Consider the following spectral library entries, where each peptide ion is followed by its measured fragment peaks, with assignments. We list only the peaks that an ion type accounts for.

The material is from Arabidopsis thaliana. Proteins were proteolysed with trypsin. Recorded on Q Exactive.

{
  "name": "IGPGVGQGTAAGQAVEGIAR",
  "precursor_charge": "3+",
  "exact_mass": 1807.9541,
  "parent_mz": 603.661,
  "mzs": [396.265,424.263,527.300,545.308,592.314,609.342,644.377,666.357,715.413,749.392,767.408,820.434,826.445,838.446,843.474,883.469,891.470,900.494,909.485,948.494,954.501,966.503,971.527,1042.573,1094.559,1165.603],
  "intensities": [94,149,85,938,32,100,898,50,999,184,127,221,75,387,175,132,105,470,230,72,62,140,150,90,168,171],
  "ion": ["a5","b5","y5-18","y5","b7-17","b7","y6","b8","y7","b9-18","b9","b10-18","y8-17","b10","y8","y9-17","b11-18","y9","b11","b12-18","y10-17","b12","y10","y11","b13","b14"]
}
Assignment confidence: confident, 99%

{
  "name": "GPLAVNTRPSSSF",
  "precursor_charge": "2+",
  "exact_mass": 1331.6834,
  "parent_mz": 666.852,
  "mzs": [339.204,524.238,680.340,781.384,809.469,877.414,895.432,977.478,994.498,1065.535,1178.616],
  "intensities": [136,85,65,169,101,68,759,78,893,999,329],
  "ion": ["b4","y5","y6","y7","b8","y8-18","y8","y9-17","y9","y10","y11"]
}
Assignment confidence: confident, 99%